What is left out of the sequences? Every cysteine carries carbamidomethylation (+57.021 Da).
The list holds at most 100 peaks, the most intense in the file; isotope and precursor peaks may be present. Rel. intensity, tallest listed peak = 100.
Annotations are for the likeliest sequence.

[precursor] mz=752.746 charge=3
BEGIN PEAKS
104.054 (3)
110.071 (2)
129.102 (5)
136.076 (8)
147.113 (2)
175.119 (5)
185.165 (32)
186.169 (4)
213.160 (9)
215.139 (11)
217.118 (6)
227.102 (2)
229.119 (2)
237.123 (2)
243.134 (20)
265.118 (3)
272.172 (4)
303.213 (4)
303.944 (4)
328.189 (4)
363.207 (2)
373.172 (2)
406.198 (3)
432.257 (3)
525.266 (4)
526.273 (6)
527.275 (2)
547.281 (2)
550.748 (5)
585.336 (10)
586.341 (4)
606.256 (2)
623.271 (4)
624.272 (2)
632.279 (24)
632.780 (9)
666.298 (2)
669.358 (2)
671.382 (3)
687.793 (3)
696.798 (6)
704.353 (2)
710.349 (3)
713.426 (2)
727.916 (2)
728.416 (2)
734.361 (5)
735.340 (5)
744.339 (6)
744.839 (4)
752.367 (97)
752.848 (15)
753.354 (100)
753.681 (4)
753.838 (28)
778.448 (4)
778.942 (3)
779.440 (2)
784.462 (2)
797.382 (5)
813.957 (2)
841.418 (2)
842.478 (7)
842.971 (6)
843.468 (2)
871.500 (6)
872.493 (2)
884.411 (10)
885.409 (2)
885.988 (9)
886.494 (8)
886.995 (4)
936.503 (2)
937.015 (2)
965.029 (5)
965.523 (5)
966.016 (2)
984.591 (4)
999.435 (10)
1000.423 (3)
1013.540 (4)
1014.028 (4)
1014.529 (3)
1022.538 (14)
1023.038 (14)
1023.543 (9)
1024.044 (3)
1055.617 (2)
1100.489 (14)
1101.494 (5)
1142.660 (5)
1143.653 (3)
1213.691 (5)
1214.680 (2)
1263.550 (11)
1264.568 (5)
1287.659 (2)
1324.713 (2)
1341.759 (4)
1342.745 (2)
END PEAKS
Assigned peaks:
m/z 129.102: y1-18
m/z 147.113: y1
m/z 185.165: a2
m/z 186.169: a2+i
m/z 213.160: b2
m/z 328.189: b3
m/z 585.336: y6
m/z 586.341: y6+i
m/z 671.382: y14^2
m/z 713.426: y7
m/z 727.916: y15^2
m/z 728.416: y15^2+i
m/z 778.448: y16^2
m/z 784.462: y8
m/z 813.957: y17^2
m/z 842.478: y18^2
m/z 871.500: y9
m/z 885.988: y19^2
m/z 886.494: y19^2+i
m/z 886.995: y19^2+2i
m/z 936.503: y20^2
m/z 965.029: y21^2
m/z 965.523: y21^2+i
m/z 966.016: y21^2+2i
m/z 984.591: y10
m/z 1013.540: y22-18^2
m/z 1014.028: y22-17^2
m/z 1014.529: y22-17^2+i
m/z 1022.538: y22^2
m/z 1023.038: y22^2+i
m/z 1023.543: y22^2+2i
m/z 1024.044: y22^2+3i
m/z 1055.617: y11
m/z 1142.660: y12
m/z 1213.691: y13
m/z 1324.713: y14-17
m/z 1341.759: y14
ID: VIDGTSGATLQASALSAKPGGQVK
Match confidence: 0.99
Competing matches: none
Calculated monoisotopic mass: 2255.2121 Da; Share of listed intensity explained: 28%; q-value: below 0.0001; Protein: Dual E2 ubiquitin-conjugating enzyme/E3 ubiquitin-protein ligase BIRC6 (Birc6, O88738); Residues: 96-119; Measured neutral mass: 2255.216 Da

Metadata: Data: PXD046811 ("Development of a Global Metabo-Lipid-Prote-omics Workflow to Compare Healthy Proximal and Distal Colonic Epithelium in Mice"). Sampled organism(s): Mus musculus. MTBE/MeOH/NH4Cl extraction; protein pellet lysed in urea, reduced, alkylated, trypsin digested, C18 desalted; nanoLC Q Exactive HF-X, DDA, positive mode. Experimental condition: genotype: wild type; health: healthy. The proteins had been digested by trypsin. The peptide ions were fragmented by HCD; the mass spectrometer was Q Exactive HF-X.